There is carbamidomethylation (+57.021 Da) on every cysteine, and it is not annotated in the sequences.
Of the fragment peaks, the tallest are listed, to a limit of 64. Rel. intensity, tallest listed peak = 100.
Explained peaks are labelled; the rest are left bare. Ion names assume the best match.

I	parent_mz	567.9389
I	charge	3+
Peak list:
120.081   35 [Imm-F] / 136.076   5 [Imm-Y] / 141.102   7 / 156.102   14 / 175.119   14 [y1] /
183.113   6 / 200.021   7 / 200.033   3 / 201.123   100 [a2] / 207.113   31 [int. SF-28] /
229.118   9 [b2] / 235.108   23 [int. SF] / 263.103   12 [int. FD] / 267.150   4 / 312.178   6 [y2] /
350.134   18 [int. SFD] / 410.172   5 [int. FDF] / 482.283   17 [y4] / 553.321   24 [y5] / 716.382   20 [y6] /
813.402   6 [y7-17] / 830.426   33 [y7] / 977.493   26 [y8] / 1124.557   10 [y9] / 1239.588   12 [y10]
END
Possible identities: {"DISFDFFNYAGLHR": 0.99}
Mods: none
Chemical formula: C80H108N20O22
Monoisotopic mass: 1700.7947 Da
Error: +0.1 ppm
Intensity explained: 91%
Protein match: Beta-glucuronidase (Gusb, P06760)
Residues: 202-215
Protein's organism: Rattus norvegicus
Precursor neutral mass: 1700.795 Da
Specificity: one end was not made by the enzyme
Residues the ladder does not order: D1-I2, S3-F4, G11-L12

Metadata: Source organism: Rattus norvegicus. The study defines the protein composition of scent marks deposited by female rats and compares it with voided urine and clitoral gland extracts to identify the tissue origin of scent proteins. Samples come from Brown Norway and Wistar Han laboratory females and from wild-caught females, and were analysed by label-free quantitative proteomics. The proteins had been digested by trypsin.